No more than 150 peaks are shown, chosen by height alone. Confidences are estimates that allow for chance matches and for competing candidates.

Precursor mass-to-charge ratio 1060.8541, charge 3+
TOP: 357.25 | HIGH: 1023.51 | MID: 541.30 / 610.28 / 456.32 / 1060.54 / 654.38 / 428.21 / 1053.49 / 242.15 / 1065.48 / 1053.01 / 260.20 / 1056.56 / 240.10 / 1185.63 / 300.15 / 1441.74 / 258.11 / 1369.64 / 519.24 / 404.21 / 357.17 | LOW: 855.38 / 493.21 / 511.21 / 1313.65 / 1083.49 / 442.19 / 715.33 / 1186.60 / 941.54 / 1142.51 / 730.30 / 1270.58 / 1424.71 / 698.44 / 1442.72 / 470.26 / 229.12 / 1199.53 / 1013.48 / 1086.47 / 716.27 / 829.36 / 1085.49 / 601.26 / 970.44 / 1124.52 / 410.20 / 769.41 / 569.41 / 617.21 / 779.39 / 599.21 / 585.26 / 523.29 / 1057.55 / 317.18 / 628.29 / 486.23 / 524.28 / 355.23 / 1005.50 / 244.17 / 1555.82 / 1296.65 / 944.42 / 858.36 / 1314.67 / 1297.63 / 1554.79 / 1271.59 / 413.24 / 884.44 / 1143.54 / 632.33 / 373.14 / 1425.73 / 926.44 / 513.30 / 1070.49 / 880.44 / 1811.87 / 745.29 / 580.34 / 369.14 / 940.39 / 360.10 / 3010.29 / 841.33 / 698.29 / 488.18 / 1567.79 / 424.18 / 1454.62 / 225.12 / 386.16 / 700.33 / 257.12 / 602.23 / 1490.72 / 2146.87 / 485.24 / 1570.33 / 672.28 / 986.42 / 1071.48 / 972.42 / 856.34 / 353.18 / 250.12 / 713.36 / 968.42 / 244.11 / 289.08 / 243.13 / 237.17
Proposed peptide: ADIQLLDDEEQVEQIQQEDGWELVPLK 99%
Molecular formula: C139H218N34O51
Explained intensity: 56%
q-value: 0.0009
Residues whose order the peaks leave open: A1-I3, E13-Q14, G20-W21, L26-K27
Assigned peaks: int(DI) at 229.12, int(EQ-H2O) at 240.10, int(IQ) at 242.15, int(GW) at 244.11, int(QQ) at 257.12, int(EQ) at 258.11, y2 at 260.20, b3 at 300.15, int(IQL) at 355.23, int(DIQ) at 357.17, y3 at 357.25, int(DDE) at 360.10, b4-H2O at 410.20, b4 at 428.21, y4 at 456.32, int(DIQL) at 470.26, int(EDGW) at 488.18, a5 at 513.30, b5-H2O at 523.29, b5-NH3 at 524.28, b5 at 541.30, y5 at 569.41, b6 at 654.38, y6 at 698.44, b7 at 769.41, b8 at 884.44, y8 at 941.54, b9 at 1013.48, y9 at 1056.56, b10-H2O at 1124.52, b10 at 1142.51, y10 at 1185.63, b11 at 1270.58, b11 M+1 at 1271.59, y11-NH3 at 1296.65, y11 at 1313.65, b12 at 1369.64, y12-NH3 at 1424.71, y12 at 1441.74, y13 at 1554.79

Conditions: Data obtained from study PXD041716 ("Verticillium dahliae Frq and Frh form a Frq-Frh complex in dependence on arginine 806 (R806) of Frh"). Sampled organism(s): Verticillium dahliae JR2. Sample conditions: strain: JR2; material: mycelium; medium: simulated xylem medium; time: 2 days; extract: GFP pull-down eluate. Proteins were cut into peptides with trypsin. Instrument: Q Exactive HF. These are deconvoluted peaks, so an ion of higher charge, the precursor included, can appear at its 1+ m/z.